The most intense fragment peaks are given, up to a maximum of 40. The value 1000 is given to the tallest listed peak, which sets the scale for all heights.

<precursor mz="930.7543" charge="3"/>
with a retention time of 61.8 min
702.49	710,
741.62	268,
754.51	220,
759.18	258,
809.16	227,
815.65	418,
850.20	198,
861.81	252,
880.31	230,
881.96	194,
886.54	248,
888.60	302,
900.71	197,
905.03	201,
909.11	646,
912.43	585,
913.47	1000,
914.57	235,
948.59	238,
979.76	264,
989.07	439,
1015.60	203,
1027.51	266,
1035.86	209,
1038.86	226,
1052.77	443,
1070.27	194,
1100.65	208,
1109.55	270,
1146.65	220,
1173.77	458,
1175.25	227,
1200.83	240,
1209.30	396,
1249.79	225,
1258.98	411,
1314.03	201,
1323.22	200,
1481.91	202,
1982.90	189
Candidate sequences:
  VTDFLKEDSDDDTYDSEIQEAVQK (confidence 90%)
Chemical formula: C118H180N28O50; Theoretical neutral mass: 2789.2403 Da; Error: +0.3 ppm; Explained intensity: 36%; Bond coverage: 9 of 23; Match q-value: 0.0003; Precursor neutral mass: 2789.241 Da
Ions assigned: 702.49 (y6), 815.65 (y7 +I), 1146.65 (y10 +DSE), 948.59 (b8), 1481.91 (b13), 741.62 (b13++), 880.31 (b15++ +YD), 1173.77 (b20++), 1209.30 (b21++ +A), 1258.98 (b22++ +V), 754.51 (y13-H2O++), 1249.79 (b22-H2O++), 979.76 (y17++ or b17-H2O++), 1314.03 (b23-H2O++ or b23-NH3++)

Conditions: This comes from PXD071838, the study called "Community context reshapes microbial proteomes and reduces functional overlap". Protease: trypsin. Fragmentation method: CID. Fragments were measured at unit resolution, so match them within 0.5 m/z.